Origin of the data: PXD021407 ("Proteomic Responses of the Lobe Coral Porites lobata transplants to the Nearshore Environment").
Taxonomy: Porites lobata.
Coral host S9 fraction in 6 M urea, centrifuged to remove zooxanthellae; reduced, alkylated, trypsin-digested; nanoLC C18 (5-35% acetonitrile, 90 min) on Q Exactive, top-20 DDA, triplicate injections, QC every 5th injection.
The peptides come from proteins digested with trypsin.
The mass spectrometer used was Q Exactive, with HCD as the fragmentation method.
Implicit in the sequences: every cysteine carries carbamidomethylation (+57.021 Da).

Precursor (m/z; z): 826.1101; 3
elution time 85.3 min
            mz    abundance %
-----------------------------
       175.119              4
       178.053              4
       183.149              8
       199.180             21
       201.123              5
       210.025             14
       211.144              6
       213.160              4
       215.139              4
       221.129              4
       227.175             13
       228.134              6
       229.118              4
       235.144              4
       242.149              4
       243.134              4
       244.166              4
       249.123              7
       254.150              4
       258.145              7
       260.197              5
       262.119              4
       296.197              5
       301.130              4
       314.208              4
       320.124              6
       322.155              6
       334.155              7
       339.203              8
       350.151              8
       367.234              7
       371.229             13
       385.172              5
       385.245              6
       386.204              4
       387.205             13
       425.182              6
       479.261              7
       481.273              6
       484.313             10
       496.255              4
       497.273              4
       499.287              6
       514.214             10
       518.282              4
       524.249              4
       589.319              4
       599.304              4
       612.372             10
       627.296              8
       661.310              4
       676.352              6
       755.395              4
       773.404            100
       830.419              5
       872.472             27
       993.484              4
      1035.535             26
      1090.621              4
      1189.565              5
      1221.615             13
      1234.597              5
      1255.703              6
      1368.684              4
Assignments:
y7	773.404
y8	872.472
y9	1035.535
a2	199.180
y10	1221.615
b2	227.175
y3-H2O	371.229
y7(2+)	387.205
internal PSAEE	514.214
b5	484.313
b6	612.372
internal QPL	339.203
internal PSAEEL	627.296
internal WY	350.151
internal PL-CO	183.149
internal SAV	258.145
internal TF	249.123
internal FW	334.155
b4-H2O	367.234
internal PL	211.144
y6	676.352
b12	1255.703
b4	385.245
internal VQ	228.134
internal WY-CO	322.155
internal PSAE	385.172
y2	260.197
b3-H2O	296.197
internal IS	201.123
internal LQ	242.149
y7-H2O	755.395
b3	314.208
y5	589.319
internal PLQGT	497.273
internal SAVQ	386.204
b11-H2O	1090.621
internal TF-CO	221.129
y4	518.282
y11	1368.684
internal EL-CO	215.139
internal EL	243.134
What it could be: {"LISAVQPLQGTFWYVPSAEELK": "99%"}
Elemental formula: C117H178N26O33; Error: +1.4 ppm; Matched intensity: 78%; Protein match: Uncharacterized protein (PLOB_00034785, A0ABN8P1V8); Precursor neutral mass: 2475.308 Da; Stretches of unproven order: P7-T11, L21-K22